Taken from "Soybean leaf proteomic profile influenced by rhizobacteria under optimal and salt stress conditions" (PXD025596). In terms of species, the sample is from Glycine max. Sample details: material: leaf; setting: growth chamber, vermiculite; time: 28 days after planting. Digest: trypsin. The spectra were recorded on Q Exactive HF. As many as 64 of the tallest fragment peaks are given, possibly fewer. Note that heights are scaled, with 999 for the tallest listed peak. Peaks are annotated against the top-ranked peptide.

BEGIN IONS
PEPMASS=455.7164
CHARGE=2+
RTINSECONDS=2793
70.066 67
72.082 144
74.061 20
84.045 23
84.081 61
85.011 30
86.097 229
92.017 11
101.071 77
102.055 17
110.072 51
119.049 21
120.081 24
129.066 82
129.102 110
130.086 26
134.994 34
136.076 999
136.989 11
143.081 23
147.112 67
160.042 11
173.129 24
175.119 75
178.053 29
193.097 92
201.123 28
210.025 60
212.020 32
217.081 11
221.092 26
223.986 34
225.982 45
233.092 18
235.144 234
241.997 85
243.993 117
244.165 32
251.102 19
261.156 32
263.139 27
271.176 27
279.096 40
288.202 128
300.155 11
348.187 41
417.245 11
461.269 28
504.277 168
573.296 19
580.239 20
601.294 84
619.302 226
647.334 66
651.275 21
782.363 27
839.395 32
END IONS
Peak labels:
175.119	y1
288.202	y2
417.245	y3
504.277	y4
619.302	y5
782.363	y6
839.395	y7
129.066	b2
271.176	y2-NH3
601.294	y5-H2O
101.071	a2
193.097	internal GY-CO
217.081	internal SE
221.092	internal GY
251.102	internal YD-CO
279.096	internal YD
84.045	imm. E-H2O
86.097	imm. L/I
102.055	imm. E
136.076	imm. Y
Assignment: AGYDSEIR
Probability correct: 99%
Modifications: none | Monoisotopic mass: 909.4192 Da | Precursor error: -1.1 ppm | Explained intensity: 58% | Backbone bonds with an ion: 7 of 7 | Observed mass: 909.418 Da | Residues whose order the peaks leave open: none